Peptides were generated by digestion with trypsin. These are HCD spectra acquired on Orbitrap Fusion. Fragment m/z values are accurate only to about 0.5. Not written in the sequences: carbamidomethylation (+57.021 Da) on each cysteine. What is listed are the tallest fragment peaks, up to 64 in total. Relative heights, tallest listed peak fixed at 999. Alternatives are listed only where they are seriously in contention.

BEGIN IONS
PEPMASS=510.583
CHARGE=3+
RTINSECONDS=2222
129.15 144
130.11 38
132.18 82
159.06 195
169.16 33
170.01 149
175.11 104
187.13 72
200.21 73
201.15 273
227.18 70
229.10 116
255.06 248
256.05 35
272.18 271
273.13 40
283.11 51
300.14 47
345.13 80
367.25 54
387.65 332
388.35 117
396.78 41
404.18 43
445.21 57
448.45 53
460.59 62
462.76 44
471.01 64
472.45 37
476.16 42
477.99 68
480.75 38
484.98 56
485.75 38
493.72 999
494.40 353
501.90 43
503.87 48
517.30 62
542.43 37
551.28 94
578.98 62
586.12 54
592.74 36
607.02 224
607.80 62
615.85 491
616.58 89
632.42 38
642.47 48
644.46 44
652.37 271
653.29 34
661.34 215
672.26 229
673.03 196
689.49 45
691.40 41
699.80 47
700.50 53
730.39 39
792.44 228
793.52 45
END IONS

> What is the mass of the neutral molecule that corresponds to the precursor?
The expression (m/z − 1.00728) × 3 evaluates to 1528.727 Da.

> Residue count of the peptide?
Residues: 13.

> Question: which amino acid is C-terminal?
Arginine, written R.

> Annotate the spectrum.
mz,ion
175.11,y1 +R
345.13,y3 +AV
387.65,y7²⁺
445.21,y8²⁺ +D
493.72,y9²⁺ +P
551.28,y10²⁺ +D
615.85,y11²⁺ +E
672.26,y12²⁺ +I
300.14,b2 +WI
607.02,y11-H2O²⁺
272.18,a2
159.06,imm. W

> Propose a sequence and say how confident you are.
WIEDPDGTRDAVR
Conf.: 99%

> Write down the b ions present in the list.
b2.